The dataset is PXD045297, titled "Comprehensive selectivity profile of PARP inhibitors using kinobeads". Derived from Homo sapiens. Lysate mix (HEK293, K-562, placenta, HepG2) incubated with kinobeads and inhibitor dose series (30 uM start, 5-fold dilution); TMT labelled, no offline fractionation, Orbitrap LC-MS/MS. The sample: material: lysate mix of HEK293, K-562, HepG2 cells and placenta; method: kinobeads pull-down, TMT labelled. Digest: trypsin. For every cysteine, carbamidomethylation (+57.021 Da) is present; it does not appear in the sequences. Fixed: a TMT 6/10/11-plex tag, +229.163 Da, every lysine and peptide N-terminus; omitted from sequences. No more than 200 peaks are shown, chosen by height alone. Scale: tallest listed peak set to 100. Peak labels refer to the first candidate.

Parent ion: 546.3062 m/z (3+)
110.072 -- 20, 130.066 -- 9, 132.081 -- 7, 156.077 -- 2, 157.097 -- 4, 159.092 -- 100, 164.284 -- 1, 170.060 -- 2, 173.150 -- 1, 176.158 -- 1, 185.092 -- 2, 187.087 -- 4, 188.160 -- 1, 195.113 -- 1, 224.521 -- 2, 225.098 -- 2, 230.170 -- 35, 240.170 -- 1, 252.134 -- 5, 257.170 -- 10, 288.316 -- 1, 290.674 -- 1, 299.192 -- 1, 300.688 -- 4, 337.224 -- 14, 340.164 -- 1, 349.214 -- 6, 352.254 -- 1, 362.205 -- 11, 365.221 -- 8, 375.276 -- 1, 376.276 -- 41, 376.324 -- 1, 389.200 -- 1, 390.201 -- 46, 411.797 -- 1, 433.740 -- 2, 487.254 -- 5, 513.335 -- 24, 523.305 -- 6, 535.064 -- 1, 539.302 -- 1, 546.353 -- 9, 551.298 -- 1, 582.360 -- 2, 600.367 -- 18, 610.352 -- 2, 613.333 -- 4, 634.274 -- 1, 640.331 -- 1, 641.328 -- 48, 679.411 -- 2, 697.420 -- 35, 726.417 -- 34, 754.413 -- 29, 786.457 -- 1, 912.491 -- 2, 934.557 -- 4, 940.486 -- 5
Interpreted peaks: 376.276 is y_1, 513.335 is y_2, 257.170 is y_2 2+, 600.367 is y_3, 300.688 is y_3 2+, 697.420 is y_4, 349.214 is y_4 2+, 390.201 is b_1, 487.254 is b_2, 641.328 is b_4, 754.413 is b_5, 940.486 is b_6, 582.360 is y_3-H2O, 679.411 is y_4-H2O, 433.740 is y_5-NH3 2+, 362.205 is a_1, 613.333 is a_4, 726.417 is a_5, 912.491 is a_6, 157.097 is internal PS-CO, 185.092 is internal PS, 195.113 is internal PP, 225.098 is internal SH, 252.134 is internal PPG, 365.221 is internal PPGI, 551.298 is internal PPGIW, 110.072 is imm(H), 159.092 is imm(W), 230.170 is tag ion
Putative peptide: CPPGIWPSHK
How sure: 0.99
Monoisotopic mass: 1635.8961 Da; Error: +0.4 ppm; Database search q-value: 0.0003; Protein: Cyclin-G-associated kinase (GAK, O14976); Location: 544-553; Organism: Homo sapiens